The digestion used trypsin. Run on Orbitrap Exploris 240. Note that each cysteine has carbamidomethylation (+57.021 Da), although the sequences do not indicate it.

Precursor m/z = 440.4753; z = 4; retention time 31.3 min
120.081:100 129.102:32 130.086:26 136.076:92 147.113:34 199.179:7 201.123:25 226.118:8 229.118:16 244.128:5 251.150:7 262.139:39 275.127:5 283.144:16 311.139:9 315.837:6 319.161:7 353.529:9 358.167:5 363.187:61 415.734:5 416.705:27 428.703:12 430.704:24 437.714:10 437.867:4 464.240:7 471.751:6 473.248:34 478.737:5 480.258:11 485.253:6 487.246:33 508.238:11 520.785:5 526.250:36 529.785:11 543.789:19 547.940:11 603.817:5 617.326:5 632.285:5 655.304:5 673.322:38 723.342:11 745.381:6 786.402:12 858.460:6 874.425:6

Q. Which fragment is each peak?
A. 147.113 is y1 +K | 262.139 is y2 +D | 363.187 is y3 +T | 526.250 is y4 +Y | 673.322 is y5 +F | 786.402 is y6 +I | 229.118 is b2 +VE | 723.342 is b6 | 430.704 is b7(2+) +H | 487.246 is b8(2+) +L | 543.789 is b9(2+) +I | 617.326 is b10(2+) +F | 129.102 is y1-18 | 130.086 is y1-17 | 244.128 is y2-18 | 508.238 is y4-18 | 655.304 is y5-18 | 478.737 is b8-17(2+) | 201.123 is a2 | 251.150 is internal-HL | 275.127 is internal-HH | 283.144 is internal-FY-28 | 311.139 is internal-FY | 120.081 is immonium F | 136.076 is immonium Y

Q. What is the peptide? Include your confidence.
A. VENKDHHLIFYTDK
Confidence: 0.99